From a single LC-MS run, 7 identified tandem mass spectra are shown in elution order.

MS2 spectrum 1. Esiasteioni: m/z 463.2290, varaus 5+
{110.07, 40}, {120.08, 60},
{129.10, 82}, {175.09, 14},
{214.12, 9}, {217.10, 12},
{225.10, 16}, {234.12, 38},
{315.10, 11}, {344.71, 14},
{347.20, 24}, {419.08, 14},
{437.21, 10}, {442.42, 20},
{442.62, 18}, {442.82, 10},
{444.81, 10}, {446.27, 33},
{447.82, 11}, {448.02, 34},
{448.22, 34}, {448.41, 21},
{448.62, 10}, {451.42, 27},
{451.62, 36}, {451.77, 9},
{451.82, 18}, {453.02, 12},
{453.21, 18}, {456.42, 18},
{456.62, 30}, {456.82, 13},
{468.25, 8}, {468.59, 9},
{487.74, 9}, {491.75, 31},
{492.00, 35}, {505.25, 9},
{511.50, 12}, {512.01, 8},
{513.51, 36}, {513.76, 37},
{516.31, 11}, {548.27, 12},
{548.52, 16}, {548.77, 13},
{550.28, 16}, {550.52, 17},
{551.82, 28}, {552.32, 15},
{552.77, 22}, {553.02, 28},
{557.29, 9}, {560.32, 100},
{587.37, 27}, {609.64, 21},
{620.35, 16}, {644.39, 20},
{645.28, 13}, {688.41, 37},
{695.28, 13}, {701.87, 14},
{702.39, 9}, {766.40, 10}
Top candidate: NFSHGTHEYHAETIKNVRTA
Certainty: near certain, 99%
Other contenders: n/a
Modified residues: none
Chemical formula: C100H150N32O32
Monoisotopic mass: 2311.1094 Da
Organism: Homo sapiens
Peak labels:
y3: 347.20
y4: 446.27
y5: 560.32
y6: 688.41
y6++: 344.71
y10++: 551.82
y11++: 620.35
y12++: 701.87
y12+++: 468.25
y13++: 766.40
y16+++: 609.64
a2: 234.12
imm. H: 110.07
imm. F: 120.08
y12+++ 13C: 468.59

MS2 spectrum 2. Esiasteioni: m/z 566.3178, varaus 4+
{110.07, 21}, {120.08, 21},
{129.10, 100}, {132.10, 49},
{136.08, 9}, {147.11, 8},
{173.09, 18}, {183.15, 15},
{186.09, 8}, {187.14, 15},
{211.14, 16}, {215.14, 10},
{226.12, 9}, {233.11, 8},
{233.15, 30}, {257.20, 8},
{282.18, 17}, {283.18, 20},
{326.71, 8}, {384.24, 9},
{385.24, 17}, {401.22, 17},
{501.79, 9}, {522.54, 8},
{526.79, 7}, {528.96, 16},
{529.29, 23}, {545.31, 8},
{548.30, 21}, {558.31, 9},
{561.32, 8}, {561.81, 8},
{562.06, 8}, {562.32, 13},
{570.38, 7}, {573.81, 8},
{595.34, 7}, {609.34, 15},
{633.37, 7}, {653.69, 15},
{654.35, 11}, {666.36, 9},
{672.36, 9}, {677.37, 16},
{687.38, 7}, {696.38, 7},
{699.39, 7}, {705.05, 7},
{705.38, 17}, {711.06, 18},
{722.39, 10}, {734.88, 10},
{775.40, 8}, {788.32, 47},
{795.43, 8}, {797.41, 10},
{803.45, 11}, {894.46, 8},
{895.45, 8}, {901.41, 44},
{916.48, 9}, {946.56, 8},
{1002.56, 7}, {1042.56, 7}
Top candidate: KKGQKVGEFSGANKEKLEATI
Certainty: near certain, 99%
Other contenders: n/a
Modified residues: none
Chemical formula: C99H168N28O32
Monoisotopic mass: 2261.2379 Da
Organism: Homo sapiens
Peak labels:
y1: 132.10
y2: 233.15
y7: 803.45
y15++: 797.41
b2: 257.20
b2++: 129.10
b5: 570.38
b9: 1002.56
b9++: 501.79
b10++: 545.31
b11++: 573.81
b12++: 609.34
b13++: 666.36
b18+++: 653.69
b19+++: 677.37
b20+++: 711.06
y2-H2O: 215.14
b6-NH3++: 326.71
prec-H2O++++: 561.81
prec-NH3++++: 562.06
internal-AT: 173.09
internal-GQ: 186.09
imm. F: 120.08
prec-NH3++++ 13C: 562.32

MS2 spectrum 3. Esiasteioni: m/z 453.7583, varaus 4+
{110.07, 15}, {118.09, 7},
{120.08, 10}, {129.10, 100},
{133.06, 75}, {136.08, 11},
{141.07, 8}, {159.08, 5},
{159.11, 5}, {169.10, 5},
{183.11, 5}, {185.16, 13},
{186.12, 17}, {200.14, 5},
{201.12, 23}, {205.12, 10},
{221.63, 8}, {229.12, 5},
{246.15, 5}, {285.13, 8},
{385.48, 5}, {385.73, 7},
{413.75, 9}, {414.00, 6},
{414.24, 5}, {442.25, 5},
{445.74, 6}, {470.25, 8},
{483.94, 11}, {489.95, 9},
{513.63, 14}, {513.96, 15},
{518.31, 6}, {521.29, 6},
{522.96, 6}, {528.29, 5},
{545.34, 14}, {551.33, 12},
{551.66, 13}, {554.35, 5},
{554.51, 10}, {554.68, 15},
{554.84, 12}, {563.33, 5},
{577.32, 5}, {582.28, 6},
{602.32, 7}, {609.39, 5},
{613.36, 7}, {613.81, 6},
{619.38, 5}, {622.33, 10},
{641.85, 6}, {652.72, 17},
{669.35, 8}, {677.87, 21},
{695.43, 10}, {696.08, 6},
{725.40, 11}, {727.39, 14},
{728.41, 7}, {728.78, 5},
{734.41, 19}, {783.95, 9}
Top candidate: GKFHGTVKAENGKLVIN
Certainty: near certain, 99%
Other contenders: n/a
Modified residues: none
Chemical formula: C81H134N24O23
Monoisotopic mass: 1811.0054 Da
Organism: Homo sapiens
Peak labels:
y1: 133.06
y2: 246.15
b2: 186.12
b4: 470.25
b7: 727.39
b10++: 528.29
b12++: 613.81
b13++: 677.87
b14++: 734.41
b14+++: 489.95
b15++: 783.95
b15+++: 522.96
y2-NH3: 229.12
b2-NH3: 169.10
b13-NH3++: 669.35
b14-H2O++: 725.40
a4: 442.25
imm. H: 110.07
imm. F: 120.08

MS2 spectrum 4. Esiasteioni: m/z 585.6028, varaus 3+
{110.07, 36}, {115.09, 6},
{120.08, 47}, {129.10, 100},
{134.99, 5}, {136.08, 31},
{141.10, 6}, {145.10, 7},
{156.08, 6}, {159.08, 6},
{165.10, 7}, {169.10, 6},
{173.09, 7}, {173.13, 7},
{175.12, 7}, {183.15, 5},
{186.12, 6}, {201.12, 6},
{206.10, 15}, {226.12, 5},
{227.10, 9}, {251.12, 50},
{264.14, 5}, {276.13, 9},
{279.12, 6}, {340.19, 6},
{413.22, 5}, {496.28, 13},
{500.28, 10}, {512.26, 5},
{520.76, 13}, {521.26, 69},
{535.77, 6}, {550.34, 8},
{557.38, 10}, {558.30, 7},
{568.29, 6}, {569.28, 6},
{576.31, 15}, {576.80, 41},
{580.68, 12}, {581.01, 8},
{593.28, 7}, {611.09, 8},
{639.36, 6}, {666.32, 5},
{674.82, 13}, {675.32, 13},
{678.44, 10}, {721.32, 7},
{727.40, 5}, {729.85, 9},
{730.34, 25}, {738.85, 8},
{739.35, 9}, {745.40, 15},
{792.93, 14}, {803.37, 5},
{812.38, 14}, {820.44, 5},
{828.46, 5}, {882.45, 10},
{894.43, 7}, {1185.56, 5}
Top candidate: MFQYDSTHGKFHGTV
Certainty: near certain, 99%
Other contenders: n/a
Modified residues: none
Chemical formula: C79H111N21O23S
Monoisotopic mass: 1753.7882 Da
Organism: Homo sapiens
Peak labels:
y4: 413.22
y7: 745.40
y8: 882.45
y10++: 535.77
y11: 1185.56
y11++: 593.28
y12++: 674.82
y13++: 738.85
y14++: 812.38
b2: 279.12
y2-H2O: 201.12
y7-H2O: 727.40
y12-NH3++: 666.32
y13-H2O++: 729.85
y13-NH3++: 730.34
y14-H2O++: 803.37
a2: 251.12
imm. H: 110.07
imm. F: 120.08
imm. Y: 136.08
y12++ 13C: 675.32

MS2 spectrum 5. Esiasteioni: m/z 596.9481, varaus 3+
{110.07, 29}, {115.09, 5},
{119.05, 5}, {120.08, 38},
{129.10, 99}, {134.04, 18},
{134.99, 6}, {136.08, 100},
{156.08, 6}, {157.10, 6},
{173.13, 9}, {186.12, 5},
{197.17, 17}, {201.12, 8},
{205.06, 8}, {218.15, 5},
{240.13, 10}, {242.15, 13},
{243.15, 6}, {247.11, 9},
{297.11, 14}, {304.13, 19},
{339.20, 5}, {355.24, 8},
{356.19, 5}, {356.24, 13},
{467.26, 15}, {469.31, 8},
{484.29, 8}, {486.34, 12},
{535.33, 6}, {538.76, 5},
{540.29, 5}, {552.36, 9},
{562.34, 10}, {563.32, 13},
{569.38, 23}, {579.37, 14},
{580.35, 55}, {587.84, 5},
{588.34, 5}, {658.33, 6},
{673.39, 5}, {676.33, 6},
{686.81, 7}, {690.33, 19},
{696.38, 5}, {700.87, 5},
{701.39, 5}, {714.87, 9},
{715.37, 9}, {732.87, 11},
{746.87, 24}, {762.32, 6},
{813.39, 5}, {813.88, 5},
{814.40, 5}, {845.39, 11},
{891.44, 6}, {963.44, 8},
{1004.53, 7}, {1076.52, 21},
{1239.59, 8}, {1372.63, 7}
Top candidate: VGM[Oxidation]LPEKDCRYALYD
Certainty: near certain, 99%
Other contenders: n/a
Modified residues: oxidation on M3
Chemical formula: C78H121N19O25S2
Monoisotopic mass: 1787.8222 Da
Organism: Homo sapiens
Peak labels:
y1: 134.04
y2: 297.11
y11: 1372.63
y11++: 686.81
y14++: 845.39
b2: 157.10
b3: 304.13
b12++: 690.33
b13++: 746.87
y14-CH4SO++: 813.39
b3-CH4SO: 240.13
a2: 129.10
imm. Y: 136.08
y14-CH4SO++ 13C: 813.88

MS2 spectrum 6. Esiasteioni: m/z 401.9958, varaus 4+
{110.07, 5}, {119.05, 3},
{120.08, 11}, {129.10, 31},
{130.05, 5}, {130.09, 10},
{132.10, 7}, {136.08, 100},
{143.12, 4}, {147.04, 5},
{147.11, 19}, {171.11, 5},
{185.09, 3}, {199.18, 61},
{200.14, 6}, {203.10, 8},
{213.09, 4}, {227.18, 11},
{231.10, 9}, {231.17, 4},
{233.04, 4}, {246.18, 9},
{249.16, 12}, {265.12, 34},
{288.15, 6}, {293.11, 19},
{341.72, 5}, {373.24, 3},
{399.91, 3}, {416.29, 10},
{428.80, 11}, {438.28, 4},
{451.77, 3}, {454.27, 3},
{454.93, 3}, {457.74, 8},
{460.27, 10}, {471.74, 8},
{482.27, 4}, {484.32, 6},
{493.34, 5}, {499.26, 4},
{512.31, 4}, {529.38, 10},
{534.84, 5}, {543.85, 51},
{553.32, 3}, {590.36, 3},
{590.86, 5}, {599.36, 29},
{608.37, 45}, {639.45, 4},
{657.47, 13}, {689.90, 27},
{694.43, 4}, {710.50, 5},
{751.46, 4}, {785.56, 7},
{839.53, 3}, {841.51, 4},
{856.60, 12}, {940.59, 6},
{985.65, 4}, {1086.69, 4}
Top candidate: LIYETEAKKIGLVK
Certainty: near certain, 99%
Other contenders: n/a
Modified residues: none
Chemical formula: C75H129N17O21
Monoisotopic mass: 1603.9549 Da
Organism: Homo sapiens
Peak labels:
y1: 147.11
y2: 246.18
y4: 416.29
y5: 529.38
y6: 657.47
y7: 785.56
y8: 856.60
y8++: 428.80
y10: 1086.69
y10++: 543.85
y11++: 608.37
y12++: 689.90
y12+++: 460.27
b2: 227.18
y1-H2O: 129.10
y1-NH3: 130.09
y9-H2O++: 484.32
y10-H2O++: 534.84
y11-H2O++: 599.36
a2: 199.18
internal-IG-CO: 143.12
internal-IG: 171.11
internal-AK: 200.14
internal-ET-CO: 203.10
internal-ET-H2O: 213.09
internal-ET: 231.10
internal-YE-CO: 265.12
internal-YE: 293.11
imm. Y: 136.08

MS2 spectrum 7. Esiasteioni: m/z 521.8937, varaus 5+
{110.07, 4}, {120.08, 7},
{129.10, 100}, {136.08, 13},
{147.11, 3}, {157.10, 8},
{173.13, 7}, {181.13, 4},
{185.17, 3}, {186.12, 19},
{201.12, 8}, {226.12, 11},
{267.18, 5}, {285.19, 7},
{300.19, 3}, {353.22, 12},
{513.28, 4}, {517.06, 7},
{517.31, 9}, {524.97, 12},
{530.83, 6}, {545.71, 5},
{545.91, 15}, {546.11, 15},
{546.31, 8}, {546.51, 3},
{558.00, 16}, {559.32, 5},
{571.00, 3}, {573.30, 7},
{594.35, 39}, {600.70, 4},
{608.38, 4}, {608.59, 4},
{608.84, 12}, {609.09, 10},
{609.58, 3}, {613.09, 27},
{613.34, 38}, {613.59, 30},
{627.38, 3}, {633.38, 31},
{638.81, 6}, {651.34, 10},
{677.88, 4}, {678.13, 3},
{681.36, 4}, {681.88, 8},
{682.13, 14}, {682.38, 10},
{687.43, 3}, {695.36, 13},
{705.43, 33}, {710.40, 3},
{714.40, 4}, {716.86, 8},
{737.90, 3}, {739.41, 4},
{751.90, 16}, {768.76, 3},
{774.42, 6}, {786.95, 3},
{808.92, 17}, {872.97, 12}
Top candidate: GVSNFNRRQLEMILNKPGLKYK
Certainty: very likely, 90%
Other contenders: n/a
Modified residues: none
Chemical formula: C116H193N35O31S
Monoisotopic mass: 2604.4322 Da
Peak labels:
y1: 147.11
y5: 608.38
y6: 705.43
y6++: 353.22
y9++: 530.83
b2: 157.10
b11++: 651.34
b12++: 716.86
b3-H2O: 226.12
a2: 129.10
internal-PGLKY: 559.32
imm. F: 120.08
imm. Y: 136.08

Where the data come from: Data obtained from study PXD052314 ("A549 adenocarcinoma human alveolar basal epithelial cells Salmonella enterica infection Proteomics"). Species in the dataset: Escherichia coli and Homo sapiens. Sample conditions: strain: A549; material: cells. Note that the peptides were measured with no protease digestion. Peptides were fragmented with HCD and the spectra were recorded on Orbitrap Exploris 480.